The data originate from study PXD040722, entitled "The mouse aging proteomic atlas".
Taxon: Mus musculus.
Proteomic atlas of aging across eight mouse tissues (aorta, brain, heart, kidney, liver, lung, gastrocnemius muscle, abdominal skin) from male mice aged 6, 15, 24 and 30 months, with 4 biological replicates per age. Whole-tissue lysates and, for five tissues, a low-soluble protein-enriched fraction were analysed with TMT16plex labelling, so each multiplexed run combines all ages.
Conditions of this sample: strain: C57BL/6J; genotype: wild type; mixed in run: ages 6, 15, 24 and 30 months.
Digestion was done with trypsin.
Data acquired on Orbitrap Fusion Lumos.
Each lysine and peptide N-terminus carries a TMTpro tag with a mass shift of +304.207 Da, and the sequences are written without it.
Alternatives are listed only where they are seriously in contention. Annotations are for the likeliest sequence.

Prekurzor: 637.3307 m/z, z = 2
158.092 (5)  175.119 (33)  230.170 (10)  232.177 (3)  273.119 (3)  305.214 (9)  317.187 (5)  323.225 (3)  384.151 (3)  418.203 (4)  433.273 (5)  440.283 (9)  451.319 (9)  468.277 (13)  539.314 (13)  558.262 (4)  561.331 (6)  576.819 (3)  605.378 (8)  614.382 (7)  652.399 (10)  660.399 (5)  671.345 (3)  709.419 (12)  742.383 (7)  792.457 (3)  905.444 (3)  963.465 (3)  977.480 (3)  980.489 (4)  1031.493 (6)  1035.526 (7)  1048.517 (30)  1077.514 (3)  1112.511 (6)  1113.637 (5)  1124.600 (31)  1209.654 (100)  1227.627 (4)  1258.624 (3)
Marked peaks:
175.119 → y1 +R
418.203 → y3 +QD
468.277 → b1 +Y
539.314 → b2 +A
652.399 → b3 +L
709.419 → b4 +G
158.092 → y1-NH3
273.119 → y2-NH3
558.262 → y5-CH4SO
671.345 → y6-CH4SO
742.383 → y7-CH4SO
792.457 → b5-CH4SO
440.283 → a1
305.214 → tag ion
Proposed peptide: YALGM[+15.9949]QDR - secure
Modifications: oxidation on M5
Elemental formula: C48[13C]7H89N13[15N]2O17S
Monoisotopic mass: 1272.6457 Da
Precursor error: +0.9 ppm
Matched intensity: 32%
Bond coverage: 6 of 7
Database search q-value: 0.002
Source protein: Epithelial discoidin domain-containing receptor 1 (Ddr1, Q03146)
Organism: Mus musculus
Neutral mass: 1272.647 Da
Residues whose order the peaks leave open: Q6-D7